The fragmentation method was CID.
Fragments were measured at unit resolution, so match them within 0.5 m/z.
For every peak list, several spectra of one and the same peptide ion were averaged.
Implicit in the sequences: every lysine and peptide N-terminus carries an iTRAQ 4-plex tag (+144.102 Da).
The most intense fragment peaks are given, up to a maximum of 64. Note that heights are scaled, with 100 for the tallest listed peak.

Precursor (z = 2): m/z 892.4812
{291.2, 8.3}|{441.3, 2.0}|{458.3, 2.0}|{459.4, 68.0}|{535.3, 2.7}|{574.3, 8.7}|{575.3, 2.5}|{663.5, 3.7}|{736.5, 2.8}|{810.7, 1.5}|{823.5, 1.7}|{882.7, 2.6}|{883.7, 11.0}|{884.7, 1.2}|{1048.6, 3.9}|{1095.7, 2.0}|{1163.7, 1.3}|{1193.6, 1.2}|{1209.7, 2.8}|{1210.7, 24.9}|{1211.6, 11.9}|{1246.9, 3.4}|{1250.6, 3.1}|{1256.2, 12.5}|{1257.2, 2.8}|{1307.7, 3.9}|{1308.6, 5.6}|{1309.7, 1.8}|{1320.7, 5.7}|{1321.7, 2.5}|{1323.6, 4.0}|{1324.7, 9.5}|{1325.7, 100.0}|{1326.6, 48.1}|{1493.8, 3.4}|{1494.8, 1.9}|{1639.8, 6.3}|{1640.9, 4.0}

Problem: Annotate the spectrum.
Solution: 291.2: y1, 441.3: y3-H2O, 459.4: y3, 535.3: b4, 574.3: y4, 575.3: y4 M+1, 663.5: b10²⁺, 736.5: b6, 823.5: b7, 883.7: parent-H2O²⁺, 1048.6: y7, 1095.7: b8, 1193.6: b9-NH3, 1210.7: b9, 1211.6: b9 M+1, 1307.7: b10-H2O, 1308.6: b10-NH3, 1309.7: b10-NH3 M+1, 1320.7: y10, 1321.7: y10 M+1, 1325.7: b10, 1326.6: b10 M+1, 1493.8: b12, 1494.8: b12 M+1

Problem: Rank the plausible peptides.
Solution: GYVASNSKDDPAK
Reliability: 99%
Lower-ranked matches: none

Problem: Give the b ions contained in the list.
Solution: b4, b6, b7, b8, b9, b10 and b12.

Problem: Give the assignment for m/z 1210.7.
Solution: m/z 1210.7, ion b9, the first 9 residues (GYVASNSKD), charge 1+.

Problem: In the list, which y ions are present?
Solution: y1, y3, y4, y7 and y10.